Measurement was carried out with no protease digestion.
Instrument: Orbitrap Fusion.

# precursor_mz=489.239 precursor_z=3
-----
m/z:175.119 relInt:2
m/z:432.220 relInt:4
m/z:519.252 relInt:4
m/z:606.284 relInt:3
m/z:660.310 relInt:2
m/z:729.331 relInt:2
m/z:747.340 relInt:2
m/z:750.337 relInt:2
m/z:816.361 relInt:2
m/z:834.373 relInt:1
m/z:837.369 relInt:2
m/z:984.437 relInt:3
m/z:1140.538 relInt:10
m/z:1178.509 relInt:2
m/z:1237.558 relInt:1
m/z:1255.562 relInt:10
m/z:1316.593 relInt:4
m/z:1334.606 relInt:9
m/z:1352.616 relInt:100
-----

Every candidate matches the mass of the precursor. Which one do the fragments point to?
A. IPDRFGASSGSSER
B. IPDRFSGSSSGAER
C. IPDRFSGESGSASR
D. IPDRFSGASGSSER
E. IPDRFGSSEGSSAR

Result: B, IPDRFSGSSSGAER. Counting the matched b and y ions gives 6 for A, 10 for B, 7 for C, 7 for D and 7 for E.

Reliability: 99%
Assigned peaks:
1352.616	y13
1255.562	y12
1140.538	y11
1334.606	y13-H2O
519.252	y5
432.220	y4
606.284	y6
984.437	y10
837.369	y9
660.310	PDRFSG internal
175.119	y1
750.337	y8
1237.558	y12-H2O